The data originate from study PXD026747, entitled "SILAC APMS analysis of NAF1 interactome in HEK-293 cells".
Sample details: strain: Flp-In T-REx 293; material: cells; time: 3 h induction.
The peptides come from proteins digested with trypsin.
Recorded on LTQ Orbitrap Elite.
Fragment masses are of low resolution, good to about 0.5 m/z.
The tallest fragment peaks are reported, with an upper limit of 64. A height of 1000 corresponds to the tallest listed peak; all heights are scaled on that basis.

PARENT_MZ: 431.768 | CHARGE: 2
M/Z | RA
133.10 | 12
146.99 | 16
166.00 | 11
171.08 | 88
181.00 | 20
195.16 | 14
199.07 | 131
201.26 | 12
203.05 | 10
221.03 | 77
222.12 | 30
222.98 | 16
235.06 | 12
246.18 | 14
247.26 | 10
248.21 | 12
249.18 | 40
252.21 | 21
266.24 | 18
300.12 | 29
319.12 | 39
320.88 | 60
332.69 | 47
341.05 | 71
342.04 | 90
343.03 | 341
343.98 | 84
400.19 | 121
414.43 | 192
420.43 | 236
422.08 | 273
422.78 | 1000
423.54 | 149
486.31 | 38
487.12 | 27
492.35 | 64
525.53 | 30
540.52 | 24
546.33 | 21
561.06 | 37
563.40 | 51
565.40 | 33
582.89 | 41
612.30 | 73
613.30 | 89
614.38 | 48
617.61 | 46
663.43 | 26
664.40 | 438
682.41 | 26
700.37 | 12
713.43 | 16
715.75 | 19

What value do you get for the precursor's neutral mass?
861.521 Da, i.e. (m/z − 1.00728) × 2.

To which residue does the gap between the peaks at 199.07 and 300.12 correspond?
The peaks are 101.05 apart, matching threonine (T) with residue mass 101.05.

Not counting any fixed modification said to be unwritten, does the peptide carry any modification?
Yes, a SILAC label on K9.

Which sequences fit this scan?
VVTAAAQAK[Label:2H(4)]
How sure: 95%

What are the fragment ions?
* 171.08 = a2+
* 199.07 = b2+
* 300.12 = b3+
* 332.69 = y7++
* 422.78 = prec-H2O++
* 492.35 = y5+
* 546.33 = y6-NH3+
* 563.40 = y6+
* 613.30 = a7+
* 664.40 = y7+

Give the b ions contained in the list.
b2 and b3.

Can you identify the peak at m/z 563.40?
m/z 563.40 is assigned as y6+, that is, the last 6 residues (AAAQAK), charge 1+.